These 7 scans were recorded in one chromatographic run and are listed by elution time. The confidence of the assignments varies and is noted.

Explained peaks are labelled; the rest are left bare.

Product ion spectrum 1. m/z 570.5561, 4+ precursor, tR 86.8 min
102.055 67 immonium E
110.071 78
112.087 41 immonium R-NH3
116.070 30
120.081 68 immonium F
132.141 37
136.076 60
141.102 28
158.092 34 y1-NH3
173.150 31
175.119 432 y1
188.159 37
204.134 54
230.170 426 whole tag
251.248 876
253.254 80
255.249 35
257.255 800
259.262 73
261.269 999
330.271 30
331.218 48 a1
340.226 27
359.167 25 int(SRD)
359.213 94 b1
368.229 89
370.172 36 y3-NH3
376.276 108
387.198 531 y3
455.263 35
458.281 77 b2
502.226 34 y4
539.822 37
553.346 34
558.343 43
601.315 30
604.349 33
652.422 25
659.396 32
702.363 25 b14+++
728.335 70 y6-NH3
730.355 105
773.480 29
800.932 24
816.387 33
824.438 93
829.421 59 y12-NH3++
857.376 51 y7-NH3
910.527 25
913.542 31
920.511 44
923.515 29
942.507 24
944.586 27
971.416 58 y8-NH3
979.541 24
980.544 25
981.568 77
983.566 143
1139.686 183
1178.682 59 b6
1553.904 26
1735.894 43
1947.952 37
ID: [TMT6plex]-EVFK[TMT6plex]DTLNESRDPDR (0.90)

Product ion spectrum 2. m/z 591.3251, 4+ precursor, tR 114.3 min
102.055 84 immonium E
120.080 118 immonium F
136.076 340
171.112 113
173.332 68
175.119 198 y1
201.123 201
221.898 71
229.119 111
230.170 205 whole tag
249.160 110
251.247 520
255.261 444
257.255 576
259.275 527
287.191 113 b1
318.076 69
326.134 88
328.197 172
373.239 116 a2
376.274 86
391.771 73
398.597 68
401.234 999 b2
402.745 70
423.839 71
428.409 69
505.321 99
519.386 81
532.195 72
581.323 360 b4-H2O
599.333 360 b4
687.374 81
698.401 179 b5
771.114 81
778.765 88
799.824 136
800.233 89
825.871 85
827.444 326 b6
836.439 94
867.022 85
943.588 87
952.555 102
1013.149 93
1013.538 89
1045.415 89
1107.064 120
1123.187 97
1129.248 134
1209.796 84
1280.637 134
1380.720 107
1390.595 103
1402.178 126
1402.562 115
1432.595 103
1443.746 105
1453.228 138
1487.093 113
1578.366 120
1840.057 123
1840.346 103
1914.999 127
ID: [TMT6plex]-GNPTVEVDLNTEK[TMT6plex]GQFR (0.90)

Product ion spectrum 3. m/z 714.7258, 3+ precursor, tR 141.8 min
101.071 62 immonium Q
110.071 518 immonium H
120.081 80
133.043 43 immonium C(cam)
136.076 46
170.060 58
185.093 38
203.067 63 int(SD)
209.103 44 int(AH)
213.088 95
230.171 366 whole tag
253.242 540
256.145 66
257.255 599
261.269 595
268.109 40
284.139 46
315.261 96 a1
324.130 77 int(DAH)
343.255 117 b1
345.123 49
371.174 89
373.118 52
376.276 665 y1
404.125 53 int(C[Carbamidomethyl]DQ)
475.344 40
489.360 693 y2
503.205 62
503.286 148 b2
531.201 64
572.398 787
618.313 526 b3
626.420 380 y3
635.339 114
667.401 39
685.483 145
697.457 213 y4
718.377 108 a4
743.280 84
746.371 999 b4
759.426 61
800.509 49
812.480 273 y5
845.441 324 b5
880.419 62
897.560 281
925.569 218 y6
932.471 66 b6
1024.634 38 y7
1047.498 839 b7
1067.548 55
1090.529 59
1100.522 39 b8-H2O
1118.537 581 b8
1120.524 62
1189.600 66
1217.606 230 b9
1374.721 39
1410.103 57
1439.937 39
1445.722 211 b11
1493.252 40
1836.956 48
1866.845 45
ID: [TMT6plex]-IC[Carbamidomethyl]DQVSDAVLDAHLK[TMT6plex] (0.99)

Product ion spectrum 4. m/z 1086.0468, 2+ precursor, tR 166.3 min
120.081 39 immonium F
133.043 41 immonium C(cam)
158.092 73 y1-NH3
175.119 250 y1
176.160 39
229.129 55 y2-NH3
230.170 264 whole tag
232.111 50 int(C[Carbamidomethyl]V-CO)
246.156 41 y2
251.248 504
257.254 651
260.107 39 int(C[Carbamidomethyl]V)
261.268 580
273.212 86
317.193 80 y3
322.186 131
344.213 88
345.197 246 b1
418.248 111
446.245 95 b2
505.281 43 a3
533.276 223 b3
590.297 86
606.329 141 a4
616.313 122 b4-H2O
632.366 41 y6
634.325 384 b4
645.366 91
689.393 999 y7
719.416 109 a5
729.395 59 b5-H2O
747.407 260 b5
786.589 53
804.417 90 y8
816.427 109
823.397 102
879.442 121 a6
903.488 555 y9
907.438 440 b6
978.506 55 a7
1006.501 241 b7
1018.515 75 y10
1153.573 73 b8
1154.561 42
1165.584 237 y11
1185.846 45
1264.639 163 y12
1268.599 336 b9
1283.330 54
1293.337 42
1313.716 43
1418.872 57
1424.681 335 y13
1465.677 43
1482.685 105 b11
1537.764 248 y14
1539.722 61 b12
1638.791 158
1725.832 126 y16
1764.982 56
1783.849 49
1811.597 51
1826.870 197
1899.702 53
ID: [TMT6plex]-DTSTIC[Carbamidomethyl]VFDVDGTLTAAR (0.99)

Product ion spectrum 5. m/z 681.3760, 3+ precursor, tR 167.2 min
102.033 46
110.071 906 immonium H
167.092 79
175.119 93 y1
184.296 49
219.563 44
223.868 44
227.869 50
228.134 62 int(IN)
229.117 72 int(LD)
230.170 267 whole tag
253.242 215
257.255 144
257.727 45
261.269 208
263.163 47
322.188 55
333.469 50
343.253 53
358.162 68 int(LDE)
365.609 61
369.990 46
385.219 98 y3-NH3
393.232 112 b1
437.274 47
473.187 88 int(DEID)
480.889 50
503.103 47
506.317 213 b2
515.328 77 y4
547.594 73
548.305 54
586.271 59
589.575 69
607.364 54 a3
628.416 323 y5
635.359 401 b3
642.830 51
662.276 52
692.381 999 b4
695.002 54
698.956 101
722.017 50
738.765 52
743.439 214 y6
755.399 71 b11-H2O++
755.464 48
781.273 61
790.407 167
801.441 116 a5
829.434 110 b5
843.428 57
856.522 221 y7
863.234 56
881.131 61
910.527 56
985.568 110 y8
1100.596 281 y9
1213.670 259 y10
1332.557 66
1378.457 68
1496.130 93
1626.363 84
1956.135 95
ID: [TMT6plex]-YLEGHLDEIDIINLR (0.99)

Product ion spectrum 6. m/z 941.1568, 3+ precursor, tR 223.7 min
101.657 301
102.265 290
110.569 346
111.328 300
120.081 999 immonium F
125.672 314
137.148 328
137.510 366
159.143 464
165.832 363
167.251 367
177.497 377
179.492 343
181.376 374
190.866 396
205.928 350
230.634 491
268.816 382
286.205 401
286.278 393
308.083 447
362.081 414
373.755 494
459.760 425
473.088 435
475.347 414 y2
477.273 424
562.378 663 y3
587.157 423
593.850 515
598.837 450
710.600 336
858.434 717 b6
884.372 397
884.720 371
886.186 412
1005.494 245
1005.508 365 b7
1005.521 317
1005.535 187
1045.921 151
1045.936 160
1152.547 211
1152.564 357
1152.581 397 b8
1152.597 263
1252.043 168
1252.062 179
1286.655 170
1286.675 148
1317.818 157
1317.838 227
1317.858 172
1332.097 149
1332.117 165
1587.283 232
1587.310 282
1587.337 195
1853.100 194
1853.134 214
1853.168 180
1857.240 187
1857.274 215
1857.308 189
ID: [TMT6plex]-GVEDLDFFIGDEALSATSYSVK[TMT6plex] (0.60)

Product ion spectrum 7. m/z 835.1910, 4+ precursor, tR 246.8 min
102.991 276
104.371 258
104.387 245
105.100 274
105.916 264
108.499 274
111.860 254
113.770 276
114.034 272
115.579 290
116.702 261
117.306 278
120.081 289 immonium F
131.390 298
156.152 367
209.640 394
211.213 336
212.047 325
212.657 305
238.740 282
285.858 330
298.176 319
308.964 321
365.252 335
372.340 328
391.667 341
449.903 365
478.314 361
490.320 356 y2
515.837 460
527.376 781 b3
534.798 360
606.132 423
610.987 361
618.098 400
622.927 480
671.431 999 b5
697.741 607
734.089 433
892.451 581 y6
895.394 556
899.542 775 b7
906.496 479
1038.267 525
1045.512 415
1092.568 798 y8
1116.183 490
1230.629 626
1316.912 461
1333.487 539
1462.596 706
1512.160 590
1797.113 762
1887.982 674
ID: [TMT6plex]-LLASGLDESDQTAVDQFLLSLDGTENK[TMT6plex] (0.90)

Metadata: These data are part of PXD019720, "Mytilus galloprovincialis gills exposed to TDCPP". Source species: Mytilus galloprovincialis. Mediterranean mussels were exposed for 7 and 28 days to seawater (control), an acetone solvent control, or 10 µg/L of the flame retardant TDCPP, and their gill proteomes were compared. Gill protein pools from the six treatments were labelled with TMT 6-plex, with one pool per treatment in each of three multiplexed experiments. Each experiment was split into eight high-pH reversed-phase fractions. Sample conditions: run type: fraction series; material: gills; mixed conditions: control, solvent control (acetone) and TDCPP 10 µg/L at 7 and 28 days; extract: high pH reversed-phase peptide fraction; fraction: fraction 4. Proteins were cut into peptides with trypsin. Instrument of acquisition: LTQ Orbitrap Elite.